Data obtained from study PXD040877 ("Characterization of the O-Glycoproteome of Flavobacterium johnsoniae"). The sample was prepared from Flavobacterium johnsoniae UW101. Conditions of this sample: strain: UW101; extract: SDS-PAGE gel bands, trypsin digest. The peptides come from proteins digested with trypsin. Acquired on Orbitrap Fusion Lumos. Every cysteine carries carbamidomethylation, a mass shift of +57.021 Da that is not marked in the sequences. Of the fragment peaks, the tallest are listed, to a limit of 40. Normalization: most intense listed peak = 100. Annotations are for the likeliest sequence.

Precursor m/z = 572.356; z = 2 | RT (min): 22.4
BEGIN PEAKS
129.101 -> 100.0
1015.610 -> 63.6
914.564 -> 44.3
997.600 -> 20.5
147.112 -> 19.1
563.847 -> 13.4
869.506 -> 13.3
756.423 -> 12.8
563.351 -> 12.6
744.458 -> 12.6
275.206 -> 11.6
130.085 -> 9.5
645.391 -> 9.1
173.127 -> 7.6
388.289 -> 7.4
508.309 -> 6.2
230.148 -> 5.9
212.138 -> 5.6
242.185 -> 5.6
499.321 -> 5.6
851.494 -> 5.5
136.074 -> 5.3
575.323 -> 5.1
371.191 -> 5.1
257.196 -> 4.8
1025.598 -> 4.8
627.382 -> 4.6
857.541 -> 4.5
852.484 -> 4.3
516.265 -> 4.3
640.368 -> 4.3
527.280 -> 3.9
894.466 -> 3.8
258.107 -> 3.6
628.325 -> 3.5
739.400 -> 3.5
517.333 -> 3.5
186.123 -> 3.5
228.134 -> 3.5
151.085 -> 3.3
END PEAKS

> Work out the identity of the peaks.
y1 +K 147.112 | y2 +K 275.206 | y3 +L 388.289 | y4 +E 517.333 | y5 +Q 645.391 | y6 +V 744.458 | y7 +L 857.541 | y8 +G 914.564 | y9 +T 1015.610 | y9^2+ 508.309 | b2 +KT 230.148 | b5 +GLV 499.321 | b6 +Q 627.382 | b7 +E 756.423 | b8 +L 869.506 | b9 +K 997.600 | y1-H2O 129.101 | y1-NH3 130.085 | y2-H2O 257.196 | b2-H2O 212.138 | b7-NH3 739.400 | b8-H2O 851.494 | b8-NH3 852.484 | p-H2O^2+ 563.351 | p-NH3^2+ 563.847 | int VQ 228.134 | int LK 242.185 | int QE 258.107 | int QEL 371.191

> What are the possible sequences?
1. KTGLVQELKK (99%)